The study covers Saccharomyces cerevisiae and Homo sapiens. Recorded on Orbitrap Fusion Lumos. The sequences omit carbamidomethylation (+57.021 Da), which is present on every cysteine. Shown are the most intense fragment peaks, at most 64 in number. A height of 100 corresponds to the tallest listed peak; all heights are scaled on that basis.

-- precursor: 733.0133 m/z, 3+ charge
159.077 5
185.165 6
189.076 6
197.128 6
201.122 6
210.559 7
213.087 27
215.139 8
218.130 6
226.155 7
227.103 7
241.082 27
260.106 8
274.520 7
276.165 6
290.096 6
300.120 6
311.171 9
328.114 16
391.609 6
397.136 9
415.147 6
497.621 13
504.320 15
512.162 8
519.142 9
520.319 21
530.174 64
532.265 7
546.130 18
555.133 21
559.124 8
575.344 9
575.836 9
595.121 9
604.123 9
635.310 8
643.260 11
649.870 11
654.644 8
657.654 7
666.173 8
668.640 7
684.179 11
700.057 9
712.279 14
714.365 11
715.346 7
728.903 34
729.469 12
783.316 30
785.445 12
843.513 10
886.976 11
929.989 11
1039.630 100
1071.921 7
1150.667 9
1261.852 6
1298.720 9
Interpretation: (+42.01)-S(+79.97)ESSDISAMQPVNPKPFLK, probability 70%; (+42.01)-SES(+79.97)SDISAMQPVNPKPFLK, probability 20%; (+42.01)-SESS(+79.97)DISAMQPVNPKPFLK, probability 5%
Neutral mass: 2196.018 Da
Peak labels for the leading candidate:
504.320  y4+
729.469  y6+
843.513  y7+
1039.630  y9+
520.319  y9++
1298.720  y11+
649.870  y11++
728.903  y13++
785.445  y14++
929.989  y17++
1150.667  y10-NH3+
575.836  y10-NH3++
241.082  b2-H3PO4+
328.114  b3-H3PO4+
415.147  b4-H3PO4+
530.174  b5-H3PO4+
643.260  b6-H3PO4+
159.077  int SA
197.128  int PV
201.122  int IS
226.155  int PK
260.106  int MQ
290.096  int SSD
311.171  int PVN